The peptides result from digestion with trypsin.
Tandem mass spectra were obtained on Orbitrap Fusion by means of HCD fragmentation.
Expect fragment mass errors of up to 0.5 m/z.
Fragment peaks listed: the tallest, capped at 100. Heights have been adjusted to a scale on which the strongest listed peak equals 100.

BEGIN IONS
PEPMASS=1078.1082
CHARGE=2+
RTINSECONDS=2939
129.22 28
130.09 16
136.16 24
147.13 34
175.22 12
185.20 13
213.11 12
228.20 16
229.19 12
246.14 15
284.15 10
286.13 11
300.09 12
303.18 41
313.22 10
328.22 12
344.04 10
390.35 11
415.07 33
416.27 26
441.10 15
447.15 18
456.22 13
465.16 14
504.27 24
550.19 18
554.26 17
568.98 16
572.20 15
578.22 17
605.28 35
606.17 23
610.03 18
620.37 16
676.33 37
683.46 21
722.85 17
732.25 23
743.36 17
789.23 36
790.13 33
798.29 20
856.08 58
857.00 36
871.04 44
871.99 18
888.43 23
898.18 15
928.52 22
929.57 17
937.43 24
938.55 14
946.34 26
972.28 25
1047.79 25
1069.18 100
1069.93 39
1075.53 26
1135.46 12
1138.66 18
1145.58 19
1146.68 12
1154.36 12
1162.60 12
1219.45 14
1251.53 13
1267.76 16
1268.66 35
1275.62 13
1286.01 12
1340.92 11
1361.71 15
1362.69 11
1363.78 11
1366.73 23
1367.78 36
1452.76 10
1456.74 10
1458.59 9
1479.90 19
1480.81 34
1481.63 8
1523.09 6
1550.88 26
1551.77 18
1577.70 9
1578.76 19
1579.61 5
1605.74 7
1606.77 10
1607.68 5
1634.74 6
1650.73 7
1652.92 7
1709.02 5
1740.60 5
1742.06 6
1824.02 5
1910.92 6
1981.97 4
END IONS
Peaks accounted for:
m/z 147.13: y1 +K
m/z 246.14: y2 +V
m/z 390.35: y4 +GS
m/z 447.15: y5 +G
m/z 504.27: y6 +G
m/z 605.28: y7 +T
m/z 676.33: y8 +A
m/z 888.43: y10 +VL
m/z 743.36: y15 2+
m/z 972.28: y19 2+
m/z 213.11: b2 +VI
m/z 456.22: b4 +NE
m/z 1267.76: b11
m/z 1366.73: b12 +V
m/z 1479.90: b13 +L
m/z 1550.88: b14 +A
m/z 1709.02: b16 +TG
m/z 228.20: y2-H2O
m/z 1634.74: b15-NH3
m/z 185.20: a2
m/z 1069.18: precursor-H2O 2+
m/z 1069.93: precursor-NH3 2+
m/z 1551.77: b14 13C
Possible sequences:
#1 VINELTEK[+42.0106]QGIVLATGGGSVK (0.50)
Measured neutral mass: 2154.202 Da